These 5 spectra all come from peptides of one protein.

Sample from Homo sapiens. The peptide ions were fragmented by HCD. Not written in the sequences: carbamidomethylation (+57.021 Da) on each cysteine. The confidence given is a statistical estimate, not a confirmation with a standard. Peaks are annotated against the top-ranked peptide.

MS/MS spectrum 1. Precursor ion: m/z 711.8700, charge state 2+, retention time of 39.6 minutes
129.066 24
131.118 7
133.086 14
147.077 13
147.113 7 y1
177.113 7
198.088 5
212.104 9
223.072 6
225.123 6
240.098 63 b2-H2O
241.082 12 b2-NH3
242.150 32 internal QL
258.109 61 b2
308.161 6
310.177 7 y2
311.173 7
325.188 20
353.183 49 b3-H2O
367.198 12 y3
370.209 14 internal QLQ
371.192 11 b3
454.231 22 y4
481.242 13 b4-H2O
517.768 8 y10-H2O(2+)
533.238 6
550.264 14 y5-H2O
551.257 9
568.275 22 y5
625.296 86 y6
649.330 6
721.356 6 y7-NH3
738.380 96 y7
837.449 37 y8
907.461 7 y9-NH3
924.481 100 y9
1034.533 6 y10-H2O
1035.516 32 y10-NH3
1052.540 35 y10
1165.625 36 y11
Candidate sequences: {"EQLQSVLGNSGYK": "very high, 99%"}

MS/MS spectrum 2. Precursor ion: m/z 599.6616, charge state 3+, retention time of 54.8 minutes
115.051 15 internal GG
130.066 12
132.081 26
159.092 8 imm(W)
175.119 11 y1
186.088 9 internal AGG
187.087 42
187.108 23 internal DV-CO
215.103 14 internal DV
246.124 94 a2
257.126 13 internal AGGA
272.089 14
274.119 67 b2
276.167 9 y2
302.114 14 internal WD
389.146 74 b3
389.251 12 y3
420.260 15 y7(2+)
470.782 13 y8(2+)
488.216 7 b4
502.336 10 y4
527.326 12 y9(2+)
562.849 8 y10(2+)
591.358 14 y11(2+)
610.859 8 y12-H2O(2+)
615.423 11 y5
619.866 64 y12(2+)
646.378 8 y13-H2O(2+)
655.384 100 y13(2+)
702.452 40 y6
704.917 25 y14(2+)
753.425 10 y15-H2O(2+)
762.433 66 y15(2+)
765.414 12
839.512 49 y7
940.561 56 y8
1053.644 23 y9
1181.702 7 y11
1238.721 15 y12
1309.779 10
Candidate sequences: {"SWDVAGGALTHSLLLTR": "very high, 99%"}

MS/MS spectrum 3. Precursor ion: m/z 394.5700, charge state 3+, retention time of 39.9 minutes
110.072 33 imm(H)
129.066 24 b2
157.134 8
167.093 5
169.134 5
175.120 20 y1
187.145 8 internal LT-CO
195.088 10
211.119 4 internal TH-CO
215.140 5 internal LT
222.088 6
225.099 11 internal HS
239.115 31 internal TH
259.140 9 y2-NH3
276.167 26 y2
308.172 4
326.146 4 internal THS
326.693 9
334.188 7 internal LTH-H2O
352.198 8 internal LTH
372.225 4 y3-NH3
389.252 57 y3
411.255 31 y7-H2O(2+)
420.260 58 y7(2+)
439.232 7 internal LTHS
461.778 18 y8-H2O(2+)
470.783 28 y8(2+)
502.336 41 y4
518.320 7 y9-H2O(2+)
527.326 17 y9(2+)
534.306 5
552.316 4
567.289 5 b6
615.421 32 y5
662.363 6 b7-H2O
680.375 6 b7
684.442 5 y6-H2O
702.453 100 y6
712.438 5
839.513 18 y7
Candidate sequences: {"GALTHSLLLTR": "high, 90%"}

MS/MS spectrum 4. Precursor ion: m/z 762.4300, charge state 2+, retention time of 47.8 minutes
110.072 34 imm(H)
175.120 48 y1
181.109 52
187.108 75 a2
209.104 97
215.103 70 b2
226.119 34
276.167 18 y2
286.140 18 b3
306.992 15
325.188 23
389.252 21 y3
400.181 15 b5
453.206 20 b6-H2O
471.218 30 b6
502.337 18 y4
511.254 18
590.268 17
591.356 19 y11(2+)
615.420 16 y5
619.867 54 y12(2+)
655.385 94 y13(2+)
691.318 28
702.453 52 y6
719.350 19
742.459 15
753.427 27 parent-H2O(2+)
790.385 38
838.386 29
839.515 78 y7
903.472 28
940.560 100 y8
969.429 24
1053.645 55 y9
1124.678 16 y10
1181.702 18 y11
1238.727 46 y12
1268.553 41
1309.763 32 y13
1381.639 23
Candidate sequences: {"DVAGGALTHSLLLTR": "very high, 99%"}

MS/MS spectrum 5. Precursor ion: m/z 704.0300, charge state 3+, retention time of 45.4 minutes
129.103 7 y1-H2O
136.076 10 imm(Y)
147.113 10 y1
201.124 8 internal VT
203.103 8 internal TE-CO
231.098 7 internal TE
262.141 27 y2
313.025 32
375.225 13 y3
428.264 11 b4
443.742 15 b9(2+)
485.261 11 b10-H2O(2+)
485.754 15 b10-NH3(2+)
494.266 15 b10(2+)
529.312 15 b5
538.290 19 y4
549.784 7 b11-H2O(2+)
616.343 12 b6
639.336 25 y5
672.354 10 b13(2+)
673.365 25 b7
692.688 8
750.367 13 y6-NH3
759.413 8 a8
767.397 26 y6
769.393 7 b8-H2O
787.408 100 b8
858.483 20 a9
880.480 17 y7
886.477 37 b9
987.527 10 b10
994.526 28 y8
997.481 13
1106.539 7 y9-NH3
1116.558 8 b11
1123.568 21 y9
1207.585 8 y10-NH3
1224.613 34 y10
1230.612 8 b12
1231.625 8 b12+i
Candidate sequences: {"RTGLTSGNVTENLQTYIDK": "very high, 99%"}

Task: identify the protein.
ATPase PAAT (PAAT, Q9H8K7).

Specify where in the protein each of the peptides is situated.
SWDVAGGALTHSLLLTR (19-35), DVAGGALTHSLLLTR (21-35), GALTHSLLLTR (25-35), EQLQSVLGNSGYK (223-235), RTGLTSGNVTENLQTYIDK (260-278).

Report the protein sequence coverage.
49 out of 445 residues (11%).